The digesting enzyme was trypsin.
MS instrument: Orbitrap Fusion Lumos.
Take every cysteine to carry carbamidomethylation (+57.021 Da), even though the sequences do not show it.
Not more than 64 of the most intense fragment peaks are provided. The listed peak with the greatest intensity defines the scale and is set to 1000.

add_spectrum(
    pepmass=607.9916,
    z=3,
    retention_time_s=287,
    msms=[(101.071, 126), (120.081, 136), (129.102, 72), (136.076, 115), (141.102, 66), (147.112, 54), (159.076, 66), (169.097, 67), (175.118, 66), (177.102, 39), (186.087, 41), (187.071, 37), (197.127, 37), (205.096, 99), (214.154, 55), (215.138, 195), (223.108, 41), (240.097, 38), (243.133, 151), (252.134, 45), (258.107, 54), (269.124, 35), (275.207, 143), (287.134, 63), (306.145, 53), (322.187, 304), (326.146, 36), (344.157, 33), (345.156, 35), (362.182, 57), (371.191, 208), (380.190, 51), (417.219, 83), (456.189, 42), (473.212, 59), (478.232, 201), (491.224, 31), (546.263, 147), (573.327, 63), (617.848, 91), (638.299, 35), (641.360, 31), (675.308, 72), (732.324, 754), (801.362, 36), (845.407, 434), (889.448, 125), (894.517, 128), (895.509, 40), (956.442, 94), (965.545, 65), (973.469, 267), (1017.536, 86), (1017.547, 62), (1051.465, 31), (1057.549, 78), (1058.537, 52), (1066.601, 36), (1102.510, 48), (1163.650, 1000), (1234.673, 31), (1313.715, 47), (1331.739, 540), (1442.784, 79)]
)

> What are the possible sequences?
FGTGQPAPTAPRPPGDKK (99%)

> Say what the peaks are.
1163.650 y11+
1331.739 y13+
275.207 y2+
120.081 Imm-F
894.517 y8+
101.071 Imm-Q
205.096 b2+
617.848 y12++
1442.784 y14-NH3+
129.102 y1-H2O+
965.545 y9+
287.134 int TGQ
573.327 y11-H2O++
473.212 b5-H2O+
147.112 y1+
306.145 b3+
252.134 int PPG
177.102 a2+
1066.601 y10+
269.124 int TGQ-H2O
345.156 b4-H2O+
344.157 int GTGQ
641.360 y6+
491.224 b5+
Apparently also in the isolation window: LEQLGEENQR (2+), giving y1+ 175.118, b2+ 243.133, b3+ 371.191, y3+ 417.219, y4+ 546.263, y5+ 675.308, y6+ 732.324, y7+ 845.407, y8+ 973.469, y9+ 1102.510